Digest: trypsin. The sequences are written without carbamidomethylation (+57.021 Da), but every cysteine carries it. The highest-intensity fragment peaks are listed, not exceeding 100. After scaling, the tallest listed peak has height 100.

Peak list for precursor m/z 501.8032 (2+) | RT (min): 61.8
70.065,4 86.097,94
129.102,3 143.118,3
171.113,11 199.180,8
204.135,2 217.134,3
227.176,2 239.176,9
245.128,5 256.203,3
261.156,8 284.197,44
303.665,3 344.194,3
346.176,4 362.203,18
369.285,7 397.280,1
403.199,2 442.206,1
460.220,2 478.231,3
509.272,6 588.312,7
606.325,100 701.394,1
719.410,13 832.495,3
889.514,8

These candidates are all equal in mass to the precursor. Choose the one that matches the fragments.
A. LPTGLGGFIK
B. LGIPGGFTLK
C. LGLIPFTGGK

C; LGLIPFTGGK.

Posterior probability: 0.99
Annotated peaks:
mz,ion
70.07,Imm-P
86.10,Imm-L/I
129.10,y1-H2O
143.12,a2
171.11,b2
199.18,internal-LI-CO
204.14,y2
217.13,internal-PF-CO
227.18,internal-LI
245.13,internal-PF
256.20,a3
261.16,y3
284.20,b3
303.67,y6²⁺
344.19,y4-H2O
346.18,internal-PFT
362.20,y4
369.29,a4
397.28,b4
403.20,internal-PFTG
460.22,internal-PFTGG
509.27,y5
588.31,y6-H2O
606.33,y6
701.39,y7-H2O
719.41,y7
832.50,y8
889.51,y9